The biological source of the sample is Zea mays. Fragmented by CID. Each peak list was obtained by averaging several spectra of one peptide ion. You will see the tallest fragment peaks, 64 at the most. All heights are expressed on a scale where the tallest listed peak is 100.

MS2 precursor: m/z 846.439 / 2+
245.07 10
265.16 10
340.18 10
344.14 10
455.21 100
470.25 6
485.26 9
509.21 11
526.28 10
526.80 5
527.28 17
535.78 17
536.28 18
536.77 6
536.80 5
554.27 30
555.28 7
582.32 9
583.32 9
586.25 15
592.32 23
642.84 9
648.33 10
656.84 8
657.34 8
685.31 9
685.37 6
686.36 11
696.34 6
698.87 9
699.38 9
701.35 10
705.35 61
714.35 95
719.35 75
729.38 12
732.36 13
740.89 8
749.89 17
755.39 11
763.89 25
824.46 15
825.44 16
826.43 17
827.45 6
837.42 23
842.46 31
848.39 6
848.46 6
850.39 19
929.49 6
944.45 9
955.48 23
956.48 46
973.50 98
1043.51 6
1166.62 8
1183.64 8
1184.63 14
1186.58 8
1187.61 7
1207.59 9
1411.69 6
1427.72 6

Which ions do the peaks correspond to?
265.16 y2, 509.21 y4, 719.35 y6, 850.39 y7, 1207.59 y10, 485.26 b4, 582.32 b5, 729.38 b6, 842.46 b7, 973.50 b8, 535.78 b9(2+), 1183.64 b10, 592.32 b10(2+), 656.84 b11(2+), 1427.72 b12, 714.35 b12(2+), 763.89 b13(2+), 824.46 b7-H2O, 825.44 b7-NH3, 955.48 b8-H2O, 956.48 b8-NH3, 1166.62 b10-NH3, 583.32 b10-H2O(2+), 648.33 b11-NH3(2+), 705.35 b12-H2O(2+), 755.39 b13-NH3(2+), 837.42 precursor-H2O(2+), 245.07 int ED, 340.18 int PIE, 344.14 int EDV, 455.21 int PIED, 554.27 int PIEDV, 699.38 int PFLMPI, 536.28 b9(2+) 13C, 536.77 b9(2+) 13C2, 555.28 int PIEDV 13C, 657.34 b11(2+) 13C

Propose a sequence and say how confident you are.
QLDKPFLMPIEDVF 99%

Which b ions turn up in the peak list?
b4, b5, b6, b7, b8, b9, b10, b11, b12 and b13.